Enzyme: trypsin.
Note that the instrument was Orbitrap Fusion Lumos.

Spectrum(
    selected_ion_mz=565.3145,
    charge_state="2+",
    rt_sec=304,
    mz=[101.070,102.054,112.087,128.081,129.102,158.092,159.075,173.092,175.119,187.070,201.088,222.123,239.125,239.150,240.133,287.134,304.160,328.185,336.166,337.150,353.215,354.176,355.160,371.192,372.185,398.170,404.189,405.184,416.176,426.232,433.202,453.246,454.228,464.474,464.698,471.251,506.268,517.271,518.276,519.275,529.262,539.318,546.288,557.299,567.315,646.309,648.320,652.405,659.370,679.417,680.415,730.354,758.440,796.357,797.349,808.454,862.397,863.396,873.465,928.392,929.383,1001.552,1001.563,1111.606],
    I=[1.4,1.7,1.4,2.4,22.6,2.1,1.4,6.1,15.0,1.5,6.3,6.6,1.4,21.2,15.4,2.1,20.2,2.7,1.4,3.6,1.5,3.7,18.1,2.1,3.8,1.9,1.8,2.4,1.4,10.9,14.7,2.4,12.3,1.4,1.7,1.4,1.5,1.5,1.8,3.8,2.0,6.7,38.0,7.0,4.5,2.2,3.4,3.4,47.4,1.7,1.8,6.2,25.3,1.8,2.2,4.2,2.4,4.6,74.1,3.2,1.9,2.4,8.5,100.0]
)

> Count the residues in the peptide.
Its length is 9 residues.

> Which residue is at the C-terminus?
R, that is, arginine.

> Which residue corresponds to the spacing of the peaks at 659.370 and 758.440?
The interval measures 99.070 and matches valine (V), residue mass 99.068.

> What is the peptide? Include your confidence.
QKDVLLEER - confident, 99%

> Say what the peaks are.
175.119 y1 | 304.160 y2 | 433.202 y3 | 546.288 y4 | 659.370 y5 | 758.440 y6 | 873.465 y7 | 1001.563 y8 | 372.185 b3 | 471.251 b4 | 158.092 y1-NH3 | 287.134 y2-NH3 | 416.176 y3-NH3 | 529.262 y4-NH3 | 239.150 b2-H2O | 240.133 b2-NH3 | 354.176 b3-H2O | 355.160 b3-NH3 | 453.246 b4-H2O | 454.228 b4-NH3 | 567.315 b5-NH3 | 679.417 b6-H2O | 808.454 b7-H2O | 101.070 a1 | 328.185 internal DVL | 102.054 imm. E | 112.087 imm. R-NH3

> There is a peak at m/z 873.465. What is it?
m/z 873.465 is due to y7, that is, the last 7 residues (DVLLEER), charge 1+.

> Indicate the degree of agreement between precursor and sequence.
Theoretical m/z 565.3142; mass error +0.5 ppm.

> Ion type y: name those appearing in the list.
y1, y2, y3, y4, y5, y6, y7 and y8.